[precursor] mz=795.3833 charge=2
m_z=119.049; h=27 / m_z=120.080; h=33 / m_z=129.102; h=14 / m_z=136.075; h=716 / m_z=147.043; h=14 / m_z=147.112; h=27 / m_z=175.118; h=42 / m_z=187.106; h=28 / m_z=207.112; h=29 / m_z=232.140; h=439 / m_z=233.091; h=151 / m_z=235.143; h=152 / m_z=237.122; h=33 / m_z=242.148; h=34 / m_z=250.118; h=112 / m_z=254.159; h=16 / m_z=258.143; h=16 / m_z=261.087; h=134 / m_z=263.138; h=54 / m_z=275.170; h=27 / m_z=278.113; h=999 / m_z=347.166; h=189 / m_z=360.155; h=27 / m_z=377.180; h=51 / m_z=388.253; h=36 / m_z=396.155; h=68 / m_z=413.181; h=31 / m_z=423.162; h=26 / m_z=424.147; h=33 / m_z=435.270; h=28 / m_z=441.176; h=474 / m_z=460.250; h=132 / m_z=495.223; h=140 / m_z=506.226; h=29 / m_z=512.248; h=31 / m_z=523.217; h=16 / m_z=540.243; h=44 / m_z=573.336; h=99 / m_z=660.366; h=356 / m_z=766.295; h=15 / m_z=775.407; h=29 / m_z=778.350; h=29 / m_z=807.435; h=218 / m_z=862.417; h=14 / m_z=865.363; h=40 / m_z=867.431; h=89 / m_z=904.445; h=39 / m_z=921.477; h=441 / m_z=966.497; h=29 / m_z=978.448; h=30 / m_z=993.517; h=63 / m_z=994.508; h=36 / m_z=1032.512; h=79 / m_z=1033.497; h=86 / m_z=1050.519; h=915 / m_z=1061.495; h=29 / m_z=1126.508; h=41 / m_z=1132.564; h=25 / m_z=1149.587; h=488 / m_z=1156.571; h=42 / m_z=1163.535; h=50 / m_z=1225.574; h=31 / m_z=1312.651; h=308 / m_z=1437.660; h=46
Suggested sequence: YNYVENFSLIDGR
Assignment confidence: 99%
Modified residues: none | Elemental formula: C72H104N18O23 | Theoretical neutral mass: 1588.7522 Da | Bonds covered: 11 of 12 | From protein: Signal peptidase complex subunit 2 (NEZAVI_LOCUS6497, A0A9P0H6V2) | Location: 39-51 | Protein's organism: Nezara viridula | Observed mass: 1588.752 Da
Marked peaks: 278.113: b2, 1050.519: y9, 136.075: imm(Y), 1149.587: y10, 441.176: b3, 921.477: y8, 232.140: y2, 660.366: y6, 1312.651: y11, 807.435: y7, 347.166: y3, 235.143: internal-YV-CO, 261.087: b2-NH3, 460.250: y4, 250.118: a2, 573.336: y5, 1033.497: y9-NH3, 1032.512: y9-H2O, 263.138: internal-YV, 377.180: internal-NYV, 540.243: b4, 175.118: y1, 904.445: y8-NH3, 120.080: imm(F), 424.147: b3-NH3, 512.248: a4, 413.181: a3, 506.226: internal-NYVE, 423.162: b3-H2O, 1132.564: y10-NH3, 523.217: b4-NH3

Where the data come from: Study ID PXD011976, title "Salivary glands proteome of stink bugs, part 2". organism=Nezara viridula. Recorded for this sample: material: salivary glands; sex and stage: mature female; extract: soluble protein extract, trypsin digest. Peptides were produced with trypsin as the protease. MS/MS acquired on Q Exactive Plus.